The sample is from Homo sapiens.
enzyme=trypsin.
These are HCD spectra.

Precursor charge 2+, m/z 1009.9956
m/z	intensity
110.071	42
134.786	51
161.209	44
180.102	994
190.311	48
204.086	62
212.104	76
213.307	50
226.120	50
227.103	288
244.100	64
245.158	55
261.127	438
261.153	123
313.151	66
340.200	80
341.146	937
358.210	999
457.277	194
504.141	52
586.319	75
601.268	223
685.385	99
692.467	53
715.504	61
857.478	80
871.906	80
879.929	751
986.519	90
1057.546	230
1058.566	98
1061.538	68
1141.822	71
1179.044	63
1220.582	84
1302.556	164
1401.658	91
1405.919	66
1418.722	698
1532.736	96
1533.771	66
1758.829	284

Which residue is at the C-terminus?
K, that is, lysine.

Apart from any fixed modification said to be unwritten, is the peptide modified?
Yes. What should be reported: oxidation on M2.

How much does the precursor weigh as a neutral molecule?
Subtract 1.00728 from the m/z and multiply the result by 2: 2017.977 Da.

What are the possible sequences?
LM(ox)PENPTYAETAVEVPNK
Match confidence: high, 99%

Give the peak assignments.
| m/z | ion |
|---|---|
| 212.104 | NP internal |
| 227.103 | PE internal |
| 261.127 | b(2) |
| 261.153 | y(2) |
| 313.151 | NPT internal |
| 340.200 | y(3)-H2O |
| 341.146 | PEN internal |
| 358.210 | y(3) |
| 457.277 | y(4) |
| 586.319 | y(5) |
| 601.268 | b(5) |
| 685.385 | y(6) |
| 857.478 | y(8) |
| 879.929 | y(16)^2 |
| 986.519 | y(9) |
| 1057.546 | y(10) |
| 1418.722 | y(13) |
| 1532.736 | y(14) |
| 1758.829 | b(16) |

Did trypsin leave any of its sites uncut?
Zero missed sites.

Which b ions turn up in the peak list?
b2, b5 and b16.